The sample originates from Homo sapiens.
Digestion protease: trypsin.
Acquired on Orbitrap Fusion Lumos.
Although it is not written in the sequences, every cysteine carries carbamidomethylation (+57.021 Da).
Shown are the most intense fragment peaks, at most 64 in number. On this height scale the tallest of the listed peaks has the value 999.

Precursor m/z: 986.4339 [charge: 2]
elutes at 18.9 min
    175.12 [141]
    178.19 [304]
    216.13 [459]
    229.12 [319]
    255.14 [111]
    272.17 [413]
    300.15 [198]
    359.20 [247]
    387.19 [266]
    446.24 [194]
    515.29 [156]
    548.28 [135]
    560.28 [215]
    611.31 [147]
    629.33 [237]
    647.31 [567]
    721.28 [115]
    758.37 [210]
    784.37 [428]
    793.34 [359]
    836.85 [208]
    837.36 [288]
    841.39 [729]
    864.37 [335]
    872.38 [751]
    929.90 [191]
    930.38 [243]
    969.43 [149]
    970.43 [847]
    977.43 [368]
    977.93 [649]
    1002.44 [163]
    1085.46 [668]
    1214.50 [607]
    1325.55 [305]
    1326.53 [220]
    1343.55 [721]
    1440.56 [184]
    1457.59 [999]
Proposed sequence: IDASKNEEDEGHSNSSPR
Reliability: 0.99
Modifications: none
Molecular formula: C77H122N26O35
Theoretical neutral mass: 1970.8566 Da
Mass error: -1.7 ppm
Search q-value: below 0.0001
Protein match: Heterogeneous nuclear ribonucleoprotein D0 (HNRNPD, Q14103)
Residues: 68-85
Organism: Homo sapiens
Measured neutral mass: 1970.853 Da
Residues the ladder does not order: none
Fragment matches: 1457.59 y13, 970.43 y9, 872.38 y16++, 841.39 y8, 1343.55 y12, 1085.46 y10, 977.93 precursor-NH3++, 1214.50 y11, 647.31 y6, 216.13 internal SK, 784.37 y7, 272.17 y2, 977.43 precursor-H2O++, 793.34 y14++, 229.12 b2, 1325.55 b12, 387.19 b4, 359.20 y3, 629.33 b6, 1326.53 y12-NH3, 560.28 y5, 758.37 b7, 836.85 y15++, 300.15 b3, 446.24 y4, 929.90 y17++, 1440.56 y13-NH3, 1002.44 b9, 611.31 b6-H2O, 175.12 y1, 255.14 y2-NH3